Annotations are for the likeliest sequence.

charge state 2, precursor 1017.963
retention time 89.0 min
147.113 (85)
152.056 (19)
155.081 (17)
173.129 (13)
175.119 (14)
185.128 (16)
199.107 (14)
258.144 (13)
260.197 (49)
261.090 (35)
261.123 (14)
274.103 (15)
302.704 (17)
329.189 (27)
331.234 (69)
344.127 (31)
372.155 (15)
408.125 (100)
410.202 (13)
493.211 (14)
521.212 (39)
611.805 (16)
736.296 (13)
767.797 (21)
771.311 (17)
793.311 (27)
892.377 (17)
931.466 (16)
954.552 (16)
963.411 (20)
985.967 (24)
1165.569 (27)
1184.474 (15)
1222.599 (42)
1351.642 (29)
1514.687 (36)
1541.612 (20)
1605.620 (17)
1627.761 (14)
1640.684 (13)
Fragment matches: 147.113 (y1 +K), 260.197 (y2 +I), 331.234 (y3 +A), 931.466 (y9), 1165.569 (y11 +PH), 1222.599 (y12 +G), 611.805 (y12²⁺), 1351.642 (y13 +E), 1514.687 (y14 +Y), 261.090 (b2 +ME), 408.125 (b3 +M(+15.99)), 521.212 (b4 +L), 767.797 (b13²⁺), 1605.620 (b14 +A), 344.127 (b3-CH4SO), 1541.612 (b14-CH4SO), 1640.684 (b15-CH4SO), 493.211 (a4), 155.081 (GP internal), 185.128 (AI internal)
Proposed peptide: MEM(+15.99)LYEGPHDDEAAVAIK (high, 98%)
Mods: oxidation on M3
Elemental formula: C87H135N21O31S2
Calculated monoisotopic mass: 2033.9074 Da
Matched intensity: 67%
Cleavages seen: 12 of 17
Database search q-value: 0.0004
Taxon: Caenorhabditis elegans

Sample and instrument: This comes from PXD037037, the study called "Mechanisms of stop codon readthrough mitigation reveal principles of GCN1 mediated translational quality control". Organisms in this study: Caenorhabditis elegans and Homo sapiens. For digestion, trypsin was used. The spectra come from Q Exactive HF, and fragmentation was by HCD.